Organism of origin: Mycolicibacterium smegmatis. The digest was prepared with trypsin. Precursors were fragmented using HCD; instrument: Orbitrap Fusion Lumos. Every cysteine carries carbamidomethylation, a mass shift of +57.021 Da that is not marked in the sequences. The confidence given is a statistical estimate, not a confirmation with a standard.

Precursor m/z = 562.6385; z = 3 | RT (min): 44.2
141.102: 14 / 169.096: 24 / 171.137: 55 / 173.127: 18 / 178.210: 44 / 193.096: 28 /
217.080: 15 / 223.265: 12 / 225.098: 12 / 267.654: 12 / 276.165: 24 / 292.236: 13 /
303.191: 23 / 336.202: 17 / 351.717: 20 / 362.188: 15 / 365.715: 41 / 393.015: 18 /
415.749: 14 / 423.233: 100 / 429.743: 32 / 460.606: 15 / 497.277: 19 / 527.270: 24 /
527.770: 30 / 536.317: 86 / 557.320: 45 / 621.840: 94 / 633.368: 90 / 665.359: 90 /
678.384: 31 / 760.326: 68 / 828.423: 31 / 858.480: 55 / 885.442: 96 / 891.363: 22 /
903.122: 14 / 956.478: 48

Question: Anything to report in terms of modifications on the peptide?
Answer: No, none.

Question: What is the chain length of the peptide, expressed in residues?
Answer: Its length is 15 residues.

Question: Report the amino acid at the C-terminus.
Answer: Arginine, symbol R.

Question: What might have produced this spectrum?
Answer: VVHSPLPAGYELFTR
Probability correct: 99%
Competing matches: none close

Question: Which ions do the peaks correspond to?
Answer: {"141.102": "internal-PA-CO", "169.096": "internal-PA", "225.098": "internal-HS", "276.165": "y2", "336.202": "b3", "365.715": "b7(2+)", "423.233": "b4", "429.743": "b9(2+)", "527.270": "y9(2+)", "527.770": "y9(2+) M+1", "536.317": "y4", "633.368": "b6", "665.359": "y5", "828.423": "y6", "858.480": "b9", "885.442": "y7", "956.478": "y8"}

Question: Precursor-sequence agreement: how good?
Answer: A theoretical m/z of 562.6385 puts the error at 0.0 ppm.